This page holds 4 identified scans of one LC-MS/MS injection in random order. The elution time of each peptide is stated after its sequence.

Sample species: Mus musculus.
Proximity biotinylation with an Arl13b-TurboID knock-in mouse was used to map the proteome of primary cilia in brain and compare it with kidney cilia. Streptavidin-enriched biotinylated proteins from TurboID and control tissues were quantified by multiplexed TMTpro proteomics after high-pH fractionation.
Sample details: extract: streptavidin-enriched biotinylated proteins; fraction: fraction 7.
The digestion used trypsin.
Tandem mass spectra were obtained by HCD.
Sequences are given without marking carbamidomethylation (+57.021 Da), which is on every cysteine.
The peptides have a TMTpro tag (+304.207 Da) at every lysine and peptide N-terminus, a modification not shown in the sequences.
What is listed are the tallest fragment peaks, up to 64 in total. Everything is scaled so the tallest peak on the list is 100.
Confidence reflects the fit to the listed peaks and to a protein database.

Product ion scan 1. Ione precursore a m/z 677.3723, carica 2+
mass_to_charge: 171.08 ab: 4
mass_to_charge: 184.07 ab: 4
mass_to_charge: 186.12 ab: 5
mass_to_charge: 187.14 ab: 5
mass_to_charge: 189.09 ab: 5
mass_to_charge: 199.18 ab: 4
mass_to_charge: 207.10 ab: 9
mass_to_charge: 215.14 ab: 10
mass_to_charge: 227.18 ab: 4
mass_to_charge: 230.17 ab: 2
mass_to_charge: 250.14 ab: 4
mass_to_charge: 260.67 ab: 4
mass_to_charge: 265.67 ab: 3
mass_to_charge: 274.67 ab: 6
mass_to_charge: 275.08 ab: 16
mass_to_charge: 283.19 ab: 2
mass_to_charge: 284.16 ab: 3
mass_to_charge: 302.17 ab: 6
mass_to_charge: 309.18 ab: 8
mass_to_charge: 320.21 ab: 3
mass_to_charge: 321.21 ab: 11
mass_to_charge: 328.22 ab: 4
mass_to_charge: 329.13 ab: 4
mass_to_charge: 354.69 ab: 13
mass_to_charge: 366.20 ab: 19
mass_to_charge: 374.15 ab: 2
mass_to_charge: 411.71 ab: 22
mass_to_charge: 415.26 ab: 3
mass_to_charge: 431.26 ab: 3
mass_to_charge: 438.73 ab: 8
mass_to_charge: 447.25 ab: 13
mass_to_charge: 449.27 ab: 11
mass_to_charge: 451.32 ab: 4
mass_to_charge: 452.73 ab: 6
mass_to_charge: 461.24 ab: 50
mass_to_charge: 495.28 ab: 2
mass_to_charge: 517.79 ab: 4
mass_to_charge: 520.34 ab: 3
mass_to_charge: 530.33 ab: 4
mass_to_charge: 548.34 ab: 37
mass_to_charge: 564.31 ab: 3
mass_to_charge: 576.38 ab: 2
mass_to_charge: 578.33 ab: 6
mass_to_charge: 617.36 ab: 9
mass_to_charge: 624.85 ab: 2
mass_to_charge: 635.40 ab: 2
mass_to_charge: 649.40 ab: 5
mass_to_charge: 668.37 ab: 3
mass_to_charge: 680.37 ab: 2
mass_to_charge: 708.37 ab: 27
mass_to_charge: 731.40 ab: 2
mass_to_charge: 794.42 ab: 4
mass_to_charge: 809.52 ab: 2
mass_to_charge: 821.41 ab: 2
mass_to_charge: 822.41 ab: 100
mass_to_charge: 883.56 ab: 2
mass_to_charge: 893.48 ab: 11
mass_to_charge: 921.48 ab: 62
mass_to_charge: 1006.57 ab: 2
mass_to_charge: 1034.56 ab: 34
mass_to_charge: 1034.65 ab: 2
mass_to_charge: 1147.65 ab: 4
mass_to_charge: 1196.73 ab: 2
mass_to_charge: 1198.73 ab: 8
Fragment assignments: 207.10 = y(2) +TS | 449.27 = b(2) +GS | 548.34 = b(3) +V | 708.37 = b(4) +C | 822.41 = b(5) +N | 921.48 = b(6) +V | 1034.56 = b(7) +L | 1147.65 = b(8) +L | 189.09 = y(2)-H2O | 302.17 = y(3)-H2O | 415.26 = y(4)-H2O | 431.26 = b(2)-H2O | 530.33 = b(3)-H2O | 520.34 = a(3) | 680.37 = a(4) | 794.42 = a(5) | 893.48 = a(6) | 1006.57 = a(7) | 668.37 = precursor-H2O²⁺ | 187.14 = int. LT-CO | 199.18 = int. LL-CO | 215.14 = int. LT | 227.18 = int. LL | 275.08 = int. CN | 328.22 = int. LLT | 374.15 = int. VCN
What it could be:
* GSVCNVLLTS: 0.99
Recorded at 57.7 min

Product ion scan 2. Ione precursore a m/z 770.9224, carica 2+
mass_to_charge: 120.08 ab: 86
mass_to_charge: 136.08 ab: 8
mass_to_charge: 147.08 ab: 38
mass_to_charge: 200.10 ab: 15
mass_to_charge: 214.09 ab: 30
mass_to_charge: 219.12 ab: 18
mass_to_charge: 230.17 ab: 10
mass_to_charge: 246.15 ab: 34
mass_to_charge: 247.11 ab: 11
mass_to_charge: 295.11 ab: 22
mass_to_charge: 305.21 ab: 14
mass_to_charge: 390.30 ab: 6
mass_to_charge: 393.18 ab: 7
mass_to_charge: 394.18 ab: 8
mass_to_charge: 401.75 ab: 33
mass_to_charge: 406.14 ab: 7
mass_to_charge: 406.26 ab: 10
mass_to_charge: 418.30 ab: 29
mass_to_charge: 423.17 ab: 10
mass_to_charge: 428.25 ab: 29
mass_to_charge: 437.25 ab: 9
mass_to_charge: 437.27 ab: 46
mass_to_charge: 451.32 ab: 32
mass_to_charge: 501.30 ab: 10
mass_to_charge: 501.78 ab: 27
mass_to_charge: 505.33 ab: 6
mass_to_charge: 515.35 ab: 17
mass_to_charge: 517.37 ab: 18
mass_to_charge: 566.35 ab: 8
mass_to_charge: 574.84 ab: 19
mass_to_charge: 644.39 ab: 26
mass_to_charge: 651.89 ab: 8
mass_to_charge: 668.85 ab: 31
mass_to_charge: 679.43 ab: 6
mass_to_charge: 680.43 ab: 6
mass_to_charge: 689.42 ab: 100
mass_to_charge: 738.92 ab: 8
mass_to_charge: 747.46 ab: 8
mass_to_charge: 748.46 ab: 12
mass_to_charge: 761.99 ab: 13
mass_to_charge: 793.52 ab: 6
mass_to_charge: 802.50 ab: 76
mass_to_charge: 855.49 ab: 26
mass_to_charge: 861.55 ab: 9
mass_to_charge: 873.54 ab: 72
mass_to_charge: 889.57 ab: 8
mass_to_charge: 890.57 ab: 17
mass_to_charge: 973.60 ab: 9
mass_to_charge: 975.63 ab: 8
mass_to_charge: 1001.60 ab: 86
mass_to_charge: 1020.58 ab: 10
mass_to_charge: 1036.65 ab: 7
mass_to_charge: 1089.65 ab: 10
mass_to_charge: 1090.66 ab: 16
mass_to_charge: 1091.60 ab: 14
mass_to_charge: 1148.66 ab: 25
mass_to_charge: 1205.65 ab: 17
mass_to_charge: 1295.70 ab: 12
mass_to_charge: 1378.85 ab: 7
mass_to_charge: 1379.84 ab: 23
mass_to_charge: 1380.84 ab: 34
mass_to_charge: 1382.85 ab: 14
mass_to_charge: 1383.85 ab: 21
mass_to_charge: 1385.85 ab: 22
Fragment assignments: 147.08 = y(1) +Q | 246.15 = y(2) +V | 393.18 = y(3) +M(ox) | 418.30 = b(1) +I | 517.37 = b(2) +V | 689.42 = b(4) +GD | 802.50 = b(5) +L | 873.54 = b(6) +A | 1001.60 = b(7) +Q | 1148.66 = b(8) +F | 1295.70 = b(9) +M(ox) | 390.30 = a(1) | 973.60 = a(7) | 738.92 = precursor-CH4SO²⁺ | 200.10 = int. AQ | 219.12 = int. M(ox)V-CO | 247.11 = int. M(ox)V | 295.11 = int. FM(ox) | 394.18 = int. FM(ox)V | 423.17 = int. QFM(ox) | 120.08 = imm(F) | 305.21 = whole tag
What it could be:
* IVGDLAQFM(ox)VQ: 0.99
Recorded at 77.3 min

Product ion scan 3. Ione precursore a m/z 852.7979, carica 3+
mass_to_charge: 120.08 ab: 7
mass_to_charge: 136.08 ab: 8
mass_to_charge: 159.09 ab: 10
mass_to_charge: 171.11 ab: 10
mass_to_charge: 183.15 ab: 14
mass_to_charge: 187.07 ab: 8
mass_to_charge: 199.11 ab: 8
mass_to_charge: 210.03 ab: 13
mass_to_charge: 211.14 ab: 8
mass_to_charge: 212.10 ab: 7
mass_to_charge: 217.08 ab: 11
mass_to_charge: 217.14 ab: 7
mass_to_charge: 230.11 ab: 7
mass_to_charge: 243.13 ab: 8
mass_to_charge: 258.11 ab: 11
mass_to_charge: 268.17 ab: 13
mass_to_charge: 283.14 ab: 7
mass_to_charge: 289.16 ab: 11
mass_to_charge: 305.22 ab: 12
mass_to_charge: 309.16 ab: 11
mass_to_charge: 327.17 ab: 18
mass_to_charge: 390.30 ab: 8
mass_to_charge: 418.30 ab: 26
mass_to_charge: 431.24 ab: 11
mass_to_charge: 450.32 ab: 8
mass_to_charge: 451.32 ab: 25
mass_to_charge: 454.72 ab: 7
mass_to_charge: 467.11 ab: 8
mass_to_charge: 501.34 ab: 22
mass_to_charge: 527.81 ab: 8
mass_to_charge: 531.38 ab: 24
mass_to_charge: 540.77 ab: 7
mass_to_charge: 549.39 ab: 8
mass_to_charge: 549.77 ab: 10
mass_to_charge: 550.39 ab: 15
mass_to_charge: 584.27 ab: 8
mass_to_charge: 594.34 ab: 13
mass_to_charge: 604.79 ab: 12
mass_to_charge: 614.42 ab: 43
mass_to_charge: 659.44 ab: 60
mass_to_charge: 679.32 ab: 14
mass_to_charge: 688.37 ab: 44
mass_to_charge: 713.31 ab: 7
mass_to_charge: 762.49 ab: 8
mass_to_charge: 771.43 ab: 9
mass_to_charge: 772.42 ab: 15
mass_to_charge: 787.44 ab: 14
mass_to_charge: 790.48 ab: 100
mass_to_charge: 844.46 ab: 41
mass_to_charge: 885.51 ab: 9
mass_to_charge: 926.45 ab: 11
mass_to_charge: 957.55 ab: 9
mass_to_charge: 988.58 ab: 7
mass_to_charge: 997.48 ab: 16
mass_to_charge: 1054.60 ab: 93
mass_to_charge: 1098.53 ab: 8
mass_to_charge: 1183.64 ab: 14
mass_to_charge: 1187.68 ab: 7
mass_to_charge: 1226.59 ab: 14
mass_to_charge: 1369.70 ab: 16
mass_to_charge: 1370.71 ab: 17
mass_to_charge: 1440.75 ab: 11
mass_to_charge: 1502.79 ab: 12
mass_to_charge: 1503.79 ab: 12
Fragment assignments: 289.16 = y(3) +GGR | 431.24 = y(5) +AA | 688.37 = y(8) +GSI | 787.44 = y(9) +V | 844.46 = y(10) +G | 957.55 = y(11) +L | 1054.60 = y(12) +P | 527.81 = y(12)²⁺ | 1183.64 = y(13) +E | 1369.70 = y(15) +GE | 1440.75 = y(16) +A | 418.30 = b(1) +L | 531.38 = b(2) +L | 659.44 = b(3) +Q | 790.48 = b(4) +M | 988.58 = b(6) +PT | 1187.68 = b(8) +QA | 1502.79 = b(11) +GEE | 390.30 = a(1) | 762.49 = a(4) | 171.11 = int. LG | 183.15 = int. PL-CO | 187.07 = int. GE | 199.11 = int. PT | 211.14 = int. PL | 212.10 = int. TQ-H2O | 230.11 = int. TQ | 258.11 = int. AGE | 268.17 = int. PLG | 309.16 = int. PTQ-H2O | 327.17 = int. PTQ | 584.27 = int. PTQAGE | 305.22 = whole tag | 1370.71 = y(15) iso1 | 1503.79 = b(11) iso1
What it could be:
* LLQMPTQAGEEPLGVGSIAAGGR: 0.99
Recorded at 75.7 min

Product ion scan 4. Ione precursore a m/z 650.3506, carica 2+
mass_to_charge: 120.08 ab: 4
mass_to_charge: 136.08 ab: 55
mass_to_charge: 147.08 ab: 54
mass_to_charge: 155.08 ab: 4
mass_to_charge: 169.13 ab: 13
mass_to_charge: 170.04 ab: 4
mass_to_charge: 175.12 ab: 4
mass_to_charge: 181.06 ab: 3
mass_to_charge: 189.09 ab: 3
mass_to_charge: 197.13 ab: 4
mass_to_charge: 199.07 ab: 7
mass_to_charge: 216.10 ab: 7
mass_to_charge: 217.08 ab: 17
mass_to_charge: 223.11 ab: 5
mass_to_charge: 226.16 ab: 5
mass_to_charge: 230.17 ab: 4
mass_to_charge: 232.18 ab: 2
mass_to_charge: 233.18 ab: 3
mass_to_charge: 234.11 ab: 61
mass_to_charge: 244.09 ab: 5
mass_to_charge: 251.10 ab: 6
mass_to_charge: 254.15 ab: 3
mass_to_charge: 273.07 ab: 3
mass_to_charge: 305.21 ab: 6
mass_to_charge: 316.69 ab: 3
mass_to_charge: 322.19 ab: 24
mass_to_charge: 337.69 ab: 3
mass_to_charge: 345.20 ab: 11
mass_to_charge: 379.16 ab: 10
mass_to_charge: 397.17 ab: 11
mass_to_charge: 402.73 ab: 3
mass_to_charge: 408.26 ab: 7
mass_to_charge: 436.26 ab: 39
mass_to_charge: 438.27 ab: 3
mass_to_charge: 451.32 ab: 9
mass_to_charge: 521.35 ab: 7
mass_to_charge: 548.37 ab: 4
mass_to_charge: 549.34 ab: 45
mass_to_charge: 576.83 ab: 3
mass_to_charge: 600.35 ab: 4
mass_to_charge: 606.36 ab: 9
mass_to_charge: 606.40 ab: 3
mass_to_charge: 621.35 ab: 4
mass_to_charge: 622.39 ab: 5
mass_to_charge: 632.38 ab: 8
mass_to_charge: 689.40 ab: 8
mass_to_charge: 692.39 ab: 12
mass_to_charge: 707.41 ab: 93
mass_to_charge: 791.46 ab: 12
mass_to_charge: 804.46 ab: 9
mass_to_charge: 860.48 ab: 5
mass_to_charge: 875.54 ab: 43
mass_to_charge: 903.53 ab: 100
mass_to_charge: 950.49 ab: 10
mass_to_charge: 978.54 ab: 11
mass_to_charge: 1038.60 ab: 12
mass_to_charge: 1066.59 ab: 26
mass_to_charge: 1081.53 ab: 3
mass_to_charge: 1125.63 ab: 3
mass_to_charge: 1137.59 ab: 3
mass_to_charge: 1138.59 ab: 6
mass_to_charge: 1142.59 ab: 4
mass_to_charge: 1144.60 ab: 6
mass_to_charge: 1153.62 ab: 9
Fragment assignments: 147.08 = y(1) +Q | 234.11 = y(2) +S | 397.17 = y(3) +Y | 436.26 = b(1) +M | 549.34 = b(2) +L | 707.41 = b(4) +TG | 804.46 = b(5) +P | 903.53 = b(6) +V | 1066.59 = b(7) +Y | 1153.62 = b(8) +S | 216.10 = y(2)-H2O | 217.08 = y(2)-NH3 | 379.16 = y(3)-H2O | 632.38 = b(3)-H2O | 689.40 = b(4)-H2O | 408.26 = a(1) | 521.35 = a(2) | 622.39 = a(3) | 875.54 = a(6) | 1038.60 = a(7) | 1125.63 = a(8) | 155.08 = int. GP | 169.13 = int. PV-CO | 197.13 = int. PV | 223.11 = int. YS-CO | 251.10 = int. YS | 254.15 = int. GPV | 136.08 = imm(Y) | 305.21 = whole tag
What it could be:
* MLTGPVYSQ: 0.99
Recorded at 54.9 min